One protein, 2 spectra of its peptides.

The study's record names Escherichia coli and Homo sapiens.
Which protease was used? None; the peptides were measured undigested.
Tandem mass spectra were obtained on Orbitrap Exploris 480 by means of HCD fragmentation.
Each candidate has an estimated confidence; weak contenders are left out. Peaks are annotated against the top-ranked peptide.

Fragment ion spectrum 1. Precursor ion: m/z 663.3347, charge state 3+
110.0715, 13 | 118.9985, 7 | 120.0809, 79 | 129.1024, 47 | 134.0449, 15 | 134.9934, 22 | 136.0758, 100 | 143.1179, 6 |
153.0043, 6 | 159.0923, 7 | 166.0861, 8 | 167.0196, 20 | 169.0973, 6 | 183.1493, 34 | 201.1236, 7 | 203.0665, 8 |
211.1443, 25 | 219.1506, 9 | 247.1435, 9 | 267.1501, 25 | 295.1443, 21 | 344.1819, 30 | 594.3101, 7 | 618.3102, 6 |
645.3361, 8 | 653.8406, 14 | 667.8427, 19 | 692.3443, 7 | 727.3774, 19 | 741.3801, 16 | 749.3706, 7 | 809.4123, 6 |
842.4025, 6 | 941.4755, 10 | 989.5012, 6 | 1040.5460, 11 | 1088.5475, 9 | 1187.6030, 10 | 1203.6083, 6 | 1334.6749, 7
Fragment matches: Imm-Y at 136.0758 | Imm-F at 120.0809 | int PL-CO at 183.1493 | y3 at 344.1819 | int FF-CO at 267.1501 | int PL at 211.1443 | int FF at 295.1443 | b11++ at 667.8427 | b12++ at 741.3801 | y1 at 134.0449 | b9 at 1040.5460 | b10 at 1187.6030 | b8 at 941.4755 | int VF at 247.1435 | int VF-CO at 219.1506 | b2 at 203.0665 | b10++ at 594.3101 | b11 at 1334.6749 | b7 at 842.4025
Match: SDYKGKYVVFFFYPLD [99%]

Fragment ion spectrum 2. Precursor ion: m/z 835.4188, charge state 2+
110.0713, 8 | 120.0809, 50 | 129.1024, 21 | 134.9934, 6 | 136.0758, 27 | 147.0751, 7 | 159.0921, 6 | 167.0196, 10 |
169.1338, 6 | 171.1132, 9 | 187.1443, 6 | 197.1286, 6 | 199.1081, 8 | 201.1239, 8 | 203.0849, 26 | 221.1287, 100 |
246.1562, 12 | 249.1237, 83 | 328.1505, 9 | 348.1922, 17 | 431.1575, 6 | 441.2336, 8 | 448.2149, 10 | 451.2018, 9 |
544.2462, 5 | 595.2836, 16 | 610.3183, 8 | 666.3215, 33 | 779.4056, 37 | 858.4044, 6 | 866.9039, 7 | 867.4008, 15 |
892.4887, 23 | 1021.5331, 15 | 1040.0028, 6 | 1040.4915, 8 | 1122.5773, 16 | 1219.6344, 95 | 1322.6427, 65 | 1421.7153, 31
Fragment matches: a2 at 221.1287 | y11 at 1219.6344 | b2 at 249.1237 | y12 at 1322.6427 | Imm-F at 120.0809 | y7 at 779.4056 | y6 at 666.3215 | y13 at 1421.7153 | int VC at 203.0849 | y8 at 892.4887 | b3 at 348.1922 | y10 at 1122.5773 | y5 at 595.2836 | y9 at 1021.5331 | y2 at 246.1562 | y4 at 448.2149 | int PT-CO at 171.1132 | b4 at 451.2018 | int PTE at 328.1505 | int PTEI at 441.2336 | y11++ at 610.3183 | int PT at 199.1081 | int CPTE at 431.1575
Match: TFVCPTEIIAFSDRA [99%]

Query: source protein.
Peroxiredoxin-1 (PRDX1, Q06830, Homo sapiens).

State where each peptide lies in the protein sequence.
SDYKGKYVVFFFYPLD (32-47), TFVCPTEIIAFSDRA (49-63).

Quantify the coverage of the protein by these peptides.
They cover 16% of the protein, 31 of its 199 residues.